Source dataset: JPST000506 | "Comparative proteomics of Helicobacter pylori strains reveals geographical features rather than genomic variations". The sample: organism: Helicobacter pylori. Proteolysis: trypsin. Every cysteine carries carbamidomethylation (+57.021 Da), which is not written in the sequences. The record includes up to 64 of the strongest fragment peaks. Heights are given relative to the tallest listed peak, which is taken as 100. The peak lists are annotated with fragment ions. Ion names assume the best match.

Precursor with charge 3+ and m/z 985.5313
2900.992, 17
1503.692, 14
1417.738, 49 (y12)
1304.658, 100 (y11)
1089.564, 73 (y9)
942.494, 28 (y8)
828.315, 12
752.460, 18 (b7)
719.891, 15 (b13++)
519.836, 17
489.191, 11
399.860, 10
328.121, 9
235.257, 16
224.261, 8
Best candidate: DKKPAVILDLDETVLNTFDYAGYLIK (60%)
Observed mass: 2953.572 Da